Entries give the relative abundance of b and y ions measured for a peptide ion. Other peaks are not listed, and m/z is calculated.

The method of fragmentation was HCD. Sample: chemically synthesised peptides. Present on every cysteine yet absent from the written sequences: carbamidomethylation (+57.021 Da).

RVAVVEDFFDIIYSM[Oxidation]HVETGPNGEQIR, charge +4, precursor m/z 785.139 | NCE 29
[867.399, 100] y15++
[923.941, 80] y16++
[769.420, 73] b7
[1178.584, 67] b10
[916.489, 60] b8
[1037.997, 35] y18++
[525.351, 27] b5
[980.483, 25] y17++
[870.443, 24] y8
[175.119, 22] y1
[589.796, 22] b10++
[971.490, 20] y9
[426.282, 19] b4
[407.214, 19] y7++
[1100.533, 18] y10
[742.352, 16] y13++
[813.421, 15] y7
[646.338, 14] b11++
[385.214, 12] b7++
[458.748, 12] b8++
[1063.557, 11] b9
[654.393, 11] b6
[716.369, 11] y6
[435.725, 11] y8++
[602.326, 10] y5
[486.249, 10] y9++
[668.834, 9] y12++
[532.282, 7] b9++
[616.297, 7] y16+++

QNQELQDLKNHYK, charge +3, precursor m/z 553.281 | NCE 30
[579.817, 100] y9++
[644.338, 81] y10++
[401.732, 80] y6++
[523.275, 50] y8++
[147.113, 48] y1
[310.176, 44] y2
[708.367, 42] y11++
[689.373, 35] y5
[765.389, 35] y12++
[561.278, 34] y4
[917.484, 32] y7
[243.109, 30] b2
[459.246, 27] y7++
[802.457, 19] y6
[756.365, 15] b12++
[447.235, 14] y3
[1045.542, 11] y8
[345.190, 9] y5++
[613.294, 5] b5
[1158.627, 4] y9
[674.834, 4] b11++
[500.210, 4] b4

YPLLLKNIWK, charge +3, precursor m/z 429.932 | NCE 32
[914.582, 100] y7
[562.863, 98] y9++
[801.498, 93] y6
[333.192, 82] y2
[560.319, 75] y4
[688.414, 74] y5
[514.337, 62] y8++
[147.113, 57] y1
[457.795, 55] y7++
[446.276, 28] y3
[1027.666, 27] y8
[261.123, 21] b2
[401.253, 19] y6++
[374.207, 13] b3
[487.292, 12] b4
[344.711, 9] y5++
[600.376, 3] b5
[842.513, 2] b7
[223.642, 1] y3++